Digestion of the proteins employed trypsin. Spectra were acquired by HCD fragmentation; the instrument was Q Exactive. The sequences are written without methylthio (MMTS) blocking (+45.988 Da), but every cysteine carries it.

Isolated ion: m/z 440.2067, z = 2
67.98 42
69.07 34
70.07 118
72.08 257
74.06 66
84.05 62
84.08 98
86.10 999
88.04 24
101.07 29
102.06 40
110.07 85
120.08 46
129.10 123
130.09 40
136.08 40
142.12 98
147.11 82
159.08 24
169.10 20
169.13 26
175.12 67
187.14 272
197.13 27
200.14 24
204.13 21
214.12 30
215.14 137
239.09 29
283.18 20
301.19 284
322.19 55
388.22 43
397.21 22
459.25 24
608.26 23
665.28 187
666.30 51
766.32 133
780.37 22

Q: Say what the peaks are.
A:
86.10  imm(L/I)
301.19  y3
187.14  a2
665.28  y7
215.14  b2
766.32  y8
129.10  y1-H2O
70.07  imm(P)
84.08  imm(K-NH3)
147.11  y1
74.06  imm(T)
388.22  y4
130.09  y1-NH3
197.13  b2-H2O
159.08  internal TG
459.25  y5
608.26  y6
204.13  y2
283.18  y3-H2O

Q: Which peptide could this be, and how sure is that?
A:
- ITGCASPGK (99%)